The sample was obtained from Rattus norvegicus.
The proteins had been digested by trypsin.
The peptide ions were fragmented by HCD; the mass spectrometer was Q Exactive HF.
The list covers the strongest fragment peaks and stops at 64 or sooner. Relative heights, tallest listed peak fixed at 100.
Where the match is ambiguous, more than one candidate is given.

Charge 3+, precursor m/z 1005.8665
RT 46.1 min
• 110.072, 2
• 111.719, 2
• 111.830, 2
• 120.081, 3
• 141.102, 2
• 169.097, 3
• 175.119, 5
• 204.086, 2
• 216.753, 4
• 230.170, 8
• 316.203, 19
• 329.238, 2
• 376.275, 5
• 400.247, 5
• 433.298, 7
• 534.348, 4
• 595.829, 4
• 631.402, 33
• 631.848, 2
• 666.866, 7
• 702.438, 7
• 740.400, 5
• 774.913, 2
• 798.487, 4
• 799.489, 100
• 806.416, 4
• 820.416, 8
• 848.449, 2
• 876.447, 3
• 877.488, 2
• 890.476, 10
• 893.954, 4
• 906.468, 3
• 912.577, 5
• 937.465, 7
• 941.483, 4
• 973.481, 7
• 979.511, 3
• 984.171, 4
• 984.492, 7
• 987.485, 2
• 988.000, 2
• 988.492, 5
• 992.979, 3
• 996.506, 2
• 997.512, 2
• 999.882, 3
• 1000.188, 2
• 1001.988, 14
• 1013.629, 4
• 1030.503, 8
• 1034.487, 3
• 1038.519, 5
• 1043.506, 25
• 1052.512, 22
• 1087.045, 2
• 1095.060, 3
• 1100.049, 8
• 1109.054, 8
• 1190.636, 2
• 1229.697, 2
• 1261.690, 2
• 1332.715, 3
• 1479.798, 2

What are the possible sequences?
[TMT6plex]-RYSIQNAQAAFC[Carbamidomethyl]FSETIPAPTGK[TMT6plex], probability 0.99

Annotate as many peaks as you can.
  799.489 y6+
  631.402 y4+
  1043.506 b16-H2O++
  1052.512 b16++
  316.203 y4++
  1001.988 b15++
  820.416 b12++
  1109.054 b17++
  1100.049 b17-H2O++
  230.170 whole tag
  937.465 b14++
  702.438 y5+
  433.298 y2+
  666.866 b10++
  400.247 y6++
  912.577 y7+
  376.275 y1+
  740.400 b11++
  1013.629 y8+
  893.954 b13++
  534.348 y3+
  595.829 b8++
  1332.715 b10+
  992.979 b15-H2O++
  169.097 int PA
  120.081 F immonium
  1229.697 y10+
  1479.798 b11+
  1261.690 b9+
  141.102 int PA-CO
  1000.188 prec-NH3+++

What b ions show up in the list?
b8, b9, b10, b11, b12, b13, b14, b15, b16 and b17.

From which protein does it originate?
Somatotropin (Gh1, P01244), residues 67 to 89.

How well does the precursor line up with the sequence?
m/z calculated: 1005.8636. Resulting error: +2.9 ppm.

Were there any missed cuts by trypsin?
1, on the C-terminal side of R1.